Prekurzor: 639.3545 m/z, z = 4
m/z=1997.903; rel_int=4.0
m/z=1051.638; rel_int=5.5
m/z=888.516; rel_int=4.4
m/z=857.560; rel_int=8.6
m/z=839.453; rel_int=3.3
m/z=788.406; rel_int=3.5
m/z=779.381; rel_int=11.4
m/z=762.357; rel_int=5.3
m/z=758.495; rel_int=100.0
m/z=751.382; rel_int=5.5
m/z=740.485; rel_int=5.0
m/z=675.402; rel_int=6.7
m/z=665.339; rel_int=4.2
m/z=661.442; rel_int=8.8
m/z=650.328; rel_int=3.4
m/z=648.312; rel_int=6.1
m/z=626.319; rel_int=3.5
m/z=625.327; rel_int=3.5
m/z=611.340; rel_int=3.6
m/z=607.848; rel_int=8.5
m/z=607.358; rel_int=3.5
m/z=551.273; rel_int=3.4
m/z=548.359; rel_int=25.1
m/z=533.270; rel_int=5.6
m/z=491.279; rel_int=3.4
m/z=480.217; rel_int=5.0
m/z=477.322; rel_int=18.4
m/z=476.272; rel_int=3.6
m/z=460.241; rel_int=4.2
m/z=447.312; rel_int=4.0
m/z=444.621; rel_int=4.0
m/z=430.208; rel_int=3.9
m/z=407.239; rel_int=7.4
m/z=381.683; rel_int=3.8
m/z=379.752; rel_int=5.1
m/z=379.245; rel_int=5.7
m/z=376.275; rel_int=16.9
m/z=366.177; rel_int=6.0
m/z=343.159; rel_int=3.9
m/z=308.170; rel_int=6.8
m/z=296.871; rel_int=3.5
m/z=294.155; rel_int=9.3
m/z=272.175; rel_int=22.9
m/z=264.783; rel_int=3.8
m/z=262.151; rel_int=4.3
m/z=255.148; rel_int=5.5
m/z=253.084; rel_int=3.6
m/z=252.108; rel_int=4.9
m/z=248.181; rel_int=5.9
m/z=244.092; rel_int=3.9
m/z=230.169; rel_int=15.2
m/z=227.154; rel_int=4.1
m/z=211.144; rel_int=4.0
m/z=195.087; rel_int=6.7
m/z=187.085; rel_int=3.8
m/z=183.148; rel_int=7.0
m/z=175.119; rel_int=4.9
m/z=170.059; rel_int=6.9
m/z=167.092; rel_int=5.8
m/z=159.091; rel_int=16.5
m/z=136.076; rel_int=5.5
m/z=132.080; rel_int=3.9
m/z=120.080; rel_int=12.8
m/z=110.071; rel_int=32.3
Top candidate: WIDIHNPATNEVIGHVPLATK[TMT6plex] (prob. 90%)
Mods: a TMT 6/10/11-plex tag on K21
Elemental formula: C114[13C]4H185N30[15N]O32
Monoisotopic mass: 2553.3906 Da
Precursor error: -0.7 ppm
Explained intensity: 72%
Cleavages seen: 9 of 20
Protein match: methylmalonate-semialdehyde dehydrogenase (CoA acylating) (ALDH6A1, A0ABI8AAA9)
Taxon: Felis catus
Precursor neutral mass: 2553.389 Da
Order not fixed by the main ion series: W1-H5, P7-I13, G14-H15
Fragment assignments:
mz,ion
376.275,y1+
477.322,y2+
548.359,y3+
661.442,y4+
758.495,y5+
379.752,y5++
857.560,y6+
1051.638,y8+
888.516,y15++
665.339,b5+
779.381,b6+
740.485,y5-H2O+
762.357,b6-NH3+
381.683,b6-NH3++
430.208,b7-NH3++
272.175,a2+
751.382,a6+
167.092,GH-CO internal
183.148,PL-CO internal
195.087,GH internal
211.144,PL internal
244.092,NE internal
252.108,HN internal
294.155,GHV internal
308.170,IGH internal
343.159,NEV internal
366.177,DIH internal
407.239,VIGH internal
480.217,DIHN internal
110.071,H immonium
159.091,W immonium
230.169,cleaved tag

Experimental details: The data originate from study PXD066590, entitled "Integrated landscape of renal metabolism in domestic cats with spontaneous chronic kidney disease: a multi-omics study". The sample was sourced from Felis catus. The sample: material: kidney cortex. enzyme=trypsin. Spectra from Orbitrap Fusion Lumos.